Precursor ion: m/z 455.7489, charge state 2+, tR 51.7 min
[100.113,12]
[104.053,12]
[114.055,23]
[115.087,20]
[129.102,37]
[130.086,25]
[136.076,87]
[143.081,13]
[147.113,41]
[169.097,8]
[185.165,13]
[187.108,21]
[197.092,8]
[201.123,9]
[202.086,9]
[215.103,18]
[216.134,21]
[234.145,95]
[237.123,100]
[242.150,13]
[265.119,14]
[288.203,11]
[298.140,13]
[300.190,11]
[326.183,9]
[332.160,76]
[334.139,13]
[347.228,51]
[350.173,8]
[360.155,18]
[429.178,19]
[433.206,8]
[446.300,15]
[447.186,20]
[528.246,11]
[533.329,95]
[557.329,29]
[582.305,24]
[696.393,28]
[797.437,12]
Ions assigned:
237.123,int(TY-CO)
234.145,y2
533.329,y5
136.076,Y immonium
347.228,y3
147.113,y1
129.102,y1-H2O
696.393,y6
130.086,y1-NH3
114.055,b1
216.134,y2-H2O
187.108,a2
447.186,b4-H2O
215.103,b2
360.155,b3-H2O
446.300,y4
265.119,int(TY)
797.437,y7
300.190,int(SVI)
201.123,int(IS)
350.173,a3
197.092,b2-H2O
Proposed peptide: [+42.0106]-ATYSVISK
Reliability: very high
Runners-up: none
Modifications: acetylation on the N-terminus; Elemental formula: C41H67N9O14; Monoisotopic mass: 909.4807 Da; Precursor mass error: +2.7 ppm; Bond coverage: 7 of 7; From protein: Trichohyalin-plectin-homology domain-containing protein (CHLRE_02g078550v5, A0A2K3E0E3); Residues: 2-9; Residues whose order the peaks leave open: none

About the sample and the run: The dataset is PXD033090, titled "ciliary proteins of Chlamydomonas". The sample analysed here came from Chlamydomonas reinhardtii. Experimental condition: strain: 21gr (CC-1690, mt+); genotype: wild type; material: cilia. Protease used: trypsin. The instrument was Q Exactive HF, and the fragmentation method was HCD.